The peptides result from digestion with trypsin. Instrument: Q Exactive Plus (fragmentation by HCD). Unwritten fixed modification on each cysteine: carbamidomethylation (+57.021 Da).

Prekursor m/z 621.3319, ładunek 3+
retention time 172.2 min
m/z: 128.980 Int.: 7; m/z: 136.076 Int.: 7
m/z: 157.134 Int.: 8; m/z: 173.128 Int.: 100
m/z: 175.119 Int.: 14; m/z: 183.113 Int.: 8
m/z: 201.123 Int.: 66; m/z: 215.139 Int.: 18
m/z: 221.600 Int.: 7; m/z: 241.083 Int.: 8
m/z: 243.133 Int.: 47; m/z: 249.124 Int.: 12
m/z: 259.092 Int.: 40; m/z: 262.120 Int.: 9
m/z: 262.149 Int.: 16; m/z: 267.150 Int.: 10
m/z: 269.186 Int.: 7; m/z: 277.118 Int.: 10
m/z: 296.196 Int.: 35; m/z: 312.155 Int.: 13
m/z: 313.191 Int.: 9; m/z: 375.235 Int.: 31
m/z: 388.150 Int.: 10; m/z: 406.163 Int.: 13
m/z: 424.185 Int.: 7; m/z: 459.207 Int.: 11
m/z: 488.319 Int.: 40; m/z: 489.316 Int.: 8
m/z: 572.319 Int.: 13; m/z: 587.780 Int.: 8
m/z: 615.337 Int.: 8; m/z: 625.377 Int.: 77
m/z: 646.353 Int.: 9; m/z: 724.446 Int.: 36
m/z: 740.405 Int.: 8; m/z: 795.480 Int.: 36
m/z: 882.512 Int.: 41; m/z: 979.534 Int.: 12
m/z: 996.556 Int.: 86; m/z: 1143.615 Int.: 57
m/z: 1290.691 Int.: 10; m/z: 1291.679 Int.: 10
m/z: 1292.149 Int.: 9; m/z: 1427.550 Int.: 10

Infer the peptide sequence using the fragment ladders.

From precursor m/z 621.3319 and charge 3+, the neutral mass comes to 1860.974 Da.

y ions: C-terminus first, starting mass water plus a proton (19.018):
y1 175.119: +156.101 = R
y2 262.149: +87.030 = S
y3 375.235: +113.086 = L/I
y4 488.319: +113.084 = L/I
y5 625.377: +137.058 = H
y6 724.446: +99.069 = V
y7 795.480: +71.034 = A
y8 882.512: +87.032 = S
y9 996.556: +114.044 = N
y10 1143.615: +147.059 = F
y11 1290.691: +147.076 = F
Beyond the last y ion, up to the whole peptide (MH+): 571.29 = a gap that this step does not resolve

Combined: <gap 571.29>FFNSAVHLLSR. These steps give only the mass of each gap. Any L could be I.

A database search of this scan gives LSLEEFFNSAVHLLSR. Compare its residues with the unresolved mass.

The gap of 571.29 is LSLEE, calculated 571.285.
The peptide's calculated mass is 1860.973 Da.

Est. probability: 99%
Fragment annotation:
173.128	a2+
175.119	y1+
183.113	b2-H2O+
201.123	b2+
215.139	int. LE-CO
241.083	int. EE-H2O
243.133	int. LE
249.124	int. EF-CO
259.092	int. EE
262.120	int. FN
262.149	y2+
277.118	int. EF
296.196	b3-H2O+
313.191	y5++
375.235	y3+
388.150	int. EEF-H2O
406.163	int. EEF
424.185	int. EFF
459.207	int. SLEE
488.319	y4+
572.319	y10++
625.377	y5+
724.446	y6+
795.480	y7+
882.512	y8+
979.534	y9-NH3+
996.556	y9+
1143.615	y10+
1290.691	y11+